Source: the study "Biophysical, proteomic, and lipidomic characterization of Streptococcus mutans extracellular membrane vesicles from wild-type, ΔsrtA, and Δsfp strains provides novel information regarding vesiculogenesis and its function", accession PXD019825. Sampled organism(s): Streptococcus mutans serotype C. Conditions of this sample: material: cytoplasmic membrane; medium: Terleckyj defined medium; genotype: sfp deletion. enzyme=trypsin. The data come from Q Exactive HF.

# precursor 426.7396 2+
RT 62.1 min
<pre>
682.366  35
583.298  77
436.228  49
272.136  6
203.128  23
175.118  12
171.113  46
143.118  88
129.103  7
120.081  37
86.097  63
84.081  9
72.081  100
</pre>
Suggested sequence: GLVFFNR (prob. 0.99)
Modifications: none
Molecular formula: C41H61N11O9
Matched intensity: 93%
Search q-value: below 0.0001
Measured neutral mass: 851.465 Da
Residues whose order the peaks leave open: G1-L2, F5-N6
Assigned peaks:
72.08	imm V
86.10	imm L/I
120.08	imm F
143.12	a2
171.11	b2
175.12	y1
272.14	y2-17
436.23	y3
583.30	y4
682.37	y5